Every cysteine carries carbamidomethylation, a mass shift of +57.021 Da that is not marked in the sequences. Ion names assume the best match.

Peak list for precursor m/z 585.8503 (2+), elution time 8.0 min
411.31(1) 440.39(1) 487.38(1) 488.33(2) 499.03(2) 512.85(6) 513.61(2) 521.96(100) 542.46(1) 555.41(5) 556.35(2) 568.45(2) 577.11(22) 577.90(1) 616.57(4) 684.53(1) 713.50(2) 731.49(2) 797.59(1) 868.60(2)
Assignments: 577.11 is prec-H2O²⁺; 512.85 is b9²⁺; 555.41 is b5; 616.57 is y5; 731.49 is y6; 868.60 is b8; 487.38 is y4
Top candidate: VALRDELARK
Conf.: 0.99
Close rivals: -
Modifications: none
Calculated monoisotopic mass: 1169.6881 Da
Precursor mass error: -1.7 ppm
Intensity explained: 26%
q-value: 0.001
From protein: Uncharacterized protein (Tb05.30H13.670, Q57VB2)
Species: Trypanosoma brucei
Measured neutral mass: 1169.686 Da
Stretches of unproven order: V1-R4, L7-A8

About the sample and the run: The biological material was derived from Trypanosoma brucei brucei TREU927. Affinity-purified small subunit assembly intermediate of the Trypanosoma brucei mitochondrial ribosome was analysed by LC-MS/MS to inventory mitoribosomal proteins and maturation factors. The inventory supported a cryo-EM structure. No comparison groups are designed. Sample conditions: strain: TREU927; material: affinity-purified mitoribosomal small subunit assembly intermediate. Protease for the digest: trypsin. Measured on LTQ Orbitrap Elite. Fragment masses are of low resolution, good to about 0.5 m/z.